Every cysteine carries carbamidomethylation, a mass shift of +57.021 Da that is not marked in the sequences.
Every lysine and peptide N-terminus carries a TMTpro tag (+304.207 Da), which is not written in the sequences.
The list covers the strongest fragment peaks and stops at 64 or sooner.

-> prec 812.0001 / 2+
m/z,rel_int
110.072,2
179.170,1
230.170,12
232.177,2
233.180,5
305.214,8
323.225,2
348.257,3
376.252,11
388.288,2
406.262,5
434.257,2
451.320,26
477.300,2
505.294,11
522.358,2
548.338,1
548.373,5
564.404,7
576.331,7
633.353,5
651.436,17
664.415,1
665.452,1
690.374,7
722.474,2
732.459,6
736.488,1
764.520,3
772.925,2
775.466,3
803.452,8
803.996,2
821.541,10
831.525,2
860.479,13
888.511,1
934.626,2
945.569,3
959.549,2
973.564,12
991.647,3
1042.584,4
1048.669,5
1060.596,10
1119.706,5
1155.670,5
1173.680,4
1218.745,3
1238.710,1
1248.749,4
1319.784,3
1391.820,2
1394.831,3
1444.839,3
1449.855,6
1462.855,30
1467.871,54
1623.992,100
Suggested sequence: TPEVGISLAK (highly likely, 90%)
Modified residues: only the fixed ones | Elemental formula: C61[13C]14H129N13[15N]4O21 | Mass error: -2.7 ppm | Intensity explained: 10% | Backbone bonds with an ion: 5 of 9 | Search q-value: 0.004 | Source protein: Protein AHNAK2 isoform X1 (AHNAK2, A0A9F5IB33) | Taxon: Python bivittatus | Observed mass: 1621.986 Da | Stretches of unproven order: P2-E3, V4-I6, S7-L8
Fragment annotation: 305.214 is tag ion; 406.262 is b1; 451.320 is y1; 522.358 is y2; 722.474 is y4; 991.647 is y7

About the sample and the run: organism=Python bivittatus. Conditions of this sample: material: heart ventricle tissue; mixed: pooled feeding timepoints (TMT multiplex). Proteolysis was carried out with trypsin. The instrument used was Q Exactive HF-X. The software merged each recognised isotope cluster into one peak at charge 1.